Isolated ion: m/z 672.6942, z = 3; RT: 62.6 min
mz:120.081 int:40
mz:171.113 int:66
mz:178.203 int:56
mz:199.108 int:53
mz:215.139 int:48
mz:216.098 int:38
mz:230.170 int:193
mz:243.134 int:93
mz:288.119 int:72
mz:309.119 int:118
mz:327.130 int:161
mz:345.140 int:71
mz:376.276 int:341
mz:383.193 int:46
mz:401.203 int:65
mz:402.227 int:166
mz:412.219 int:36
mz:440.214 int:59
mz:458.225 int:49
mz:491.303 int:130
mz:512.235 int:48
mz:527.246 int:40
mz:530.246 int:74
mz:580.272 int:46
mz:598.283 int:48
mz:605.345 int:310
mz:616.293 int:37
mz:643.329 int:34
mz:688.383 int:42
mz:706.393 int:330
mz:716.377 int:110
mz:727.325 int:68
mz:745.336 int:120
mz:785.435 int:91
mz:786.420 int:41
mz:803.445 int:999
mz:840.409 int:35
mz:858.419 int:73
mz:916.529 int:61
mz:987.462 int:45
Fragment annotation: 803.445 is y5+ | 376.276 is y1+ | 706.393 is y4+ | 605.345 is y3+ | 230.170 is whole tag | 402.227 is y5++ | 327.130 is b3-H2O+ | 491.303 is y2+ | 745.336 is b7+ | 243.134 is int. EI | 785.435 is y5-H2O+ | 858.419 is b8+ | 288.119 is int. SAE | 345.140 is b3+ | 727.325 is b7-H2O+ | 171.113 is int. PT-CO | 401.203 is int. ISAE | 916.529 is y6+ | 440.214 is b4-H2O+ | 199.108 is int. PT | 458.225 is b4+ | 598.283 is b6-H2O+ | 215.139 is int. EI-CO | 987.462 is b9+ | 688.383 is y4-H2O+ | 786.420 is y5-NH3+ | 527.246 is b5-H2O+ | 216.098 is int. SQ | 616.293 is b6+ | 840.409 is b8-H2O+
Sequences that fit:
1) ESQISAEIELLPTNDK[TMT6plex] (almost certain, 99%)
Mods: a TMT 6/10/11-plex tag on K16
Theoretical neutral mass: 2015.0626 Da
Error: -0.9 ppm
Intensity explained: 87%
Bond coverage: 12 of 15
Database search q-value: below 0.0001
Source protein: AP-2 complex subunit mu (Ap2m1, P84091)
Taxon: Mus musculus
Residues whose order the peaks leave open: E1-Q3, S5-A6

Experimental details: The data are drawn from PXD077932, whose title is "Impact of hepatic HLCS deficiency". The sample comes from Mus musculus. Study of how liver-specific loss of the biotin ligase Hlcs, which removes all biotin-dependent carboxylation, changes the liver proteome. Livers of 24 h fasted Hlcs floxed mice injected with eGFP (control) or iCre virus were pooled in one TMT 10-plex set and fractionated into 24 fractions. Sample details: run type: fraction series; material: liver; genotype: Hlcs floxed; time: 24 h fasted; tmt mix: eGFP-injected control and iCre-injected Hlcs liver knockout; fraction: 23. The proteins were cleaved with trypsin. Acquired on Orbitrap Fusion Lumos with HCD.